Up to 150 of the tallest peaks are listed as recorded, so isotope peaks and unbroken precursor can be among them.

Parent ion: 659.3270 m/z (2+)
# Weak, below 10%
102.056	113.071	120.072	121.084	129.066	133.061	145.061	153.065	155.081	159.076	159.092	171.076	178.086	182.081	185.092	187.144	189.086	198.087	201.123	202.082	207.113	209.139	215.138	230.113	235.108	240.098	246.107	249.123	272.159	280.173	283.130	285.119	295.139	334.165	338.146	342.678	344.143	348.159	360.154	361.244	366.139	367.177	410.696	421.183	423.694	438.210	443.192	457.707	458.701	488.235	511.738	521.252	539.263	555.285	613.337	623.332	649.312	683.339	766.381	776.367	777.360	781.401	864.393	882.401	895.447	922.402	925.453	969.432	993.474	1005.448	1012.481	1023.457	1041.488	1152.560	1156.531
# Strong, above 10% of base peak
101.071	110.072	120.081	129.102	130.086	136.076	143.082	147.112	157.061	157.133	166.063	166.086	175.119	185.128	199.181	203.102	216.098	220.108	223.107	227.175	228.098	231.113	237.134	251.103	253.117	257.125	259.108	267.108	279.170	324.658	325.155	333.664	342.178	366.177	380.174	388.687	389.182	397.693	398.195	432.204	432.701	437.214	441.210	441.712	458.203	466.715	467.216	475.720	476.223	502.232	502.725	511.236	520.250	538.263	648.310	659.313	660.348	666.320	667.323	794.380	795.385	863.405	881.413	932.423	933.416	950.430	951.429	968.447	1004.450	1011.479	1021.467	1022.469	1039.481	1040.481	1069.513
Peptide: VHEATQQSSALF - 0.99
Mods: none
Chemical formula: C57H88N16O20
Calculated mass: 1316.6361 Da
Precursor error: +2.6 ppm
Matched intensity: 61%
Bonds covered: 10 of 11
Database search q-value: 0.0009
From protein: rRNA-processing protein FCF1 homolog (Bka, Q9VL75)
Location: 48-59
Identified fragments: 101.071 (imm Q), 102.056 (imm E), 110.072 (imm H), 120.081 (imm F), 121.084 (imm F isotope), 157.133 (AL-CO internal), 159.076 (SA internal), 166.086 (y1), 185.128 (AL internal), 198.087 (QS-H2O internal), 209.139 (a2), 216.098 (QS internal), 228.098 (SSA-H2O internal), 230.113 (TQ internal), 237.134 (b2), 246.107 (SSA internal), 257.125 (QQ internal), 267.108 (HE internal), 272.159 (SAL internal), 279.170 (y2), 280.173 (y2 isotope), 324.658 (b6-H2O++), 333.664 (b6++), 334.165 (b6++ isotope), 338.146 (HEA internal), 366.177 (b3), 367.177 (b3 isotope), 388.687 (b7-H2O++), 389.182 (b7-NH3++), 397.693 (b7++), 398.195 (b7++ isotope), 432.204 (b8-H2O++), 437.214 (b4), 441.210 (b8++), 441.712 (b8++ isotope), 475.720 (b9-H2O++), 476.223 (b9-H2O++ isotope), 511.236 (b10-H2O++), 511.738 (b10-H2O++ isotope), 538.263 (b5), 539.263 (b5 isotope), 648.310 (b6-H2O), 649.312 (b6-H2O isotope), 666.320 (b6), 667.323 (b6 isotope), 766.381 (a7), 776.367 (b7-H2O), 777.360 (b7-NH3), 794.380 (b7), 795.385 (b7 isotope), 863.405 (b8-H2O), 864.393 (b8-NH3), 881.413 (b8), 950.430 (b9-H2O), 951.429 (b9-H2O isotope), 968.447 (b9), 1011.479 (a10), 1012.481 (a10 isotope), 1021.467 (b10-H2O), 1022.469 (b10-H2O isotope), 1039.481 (b10), 1040.481 (b10 isotope), 1041.488 (b10 2nd isotope), 1152.560 (b11)

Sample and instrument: The sample analysed here came from Drosophila melanogaster. Peptides were produced with trypsin as the protease. Precursors were fragmented using HCD; instrument: Q Exactive.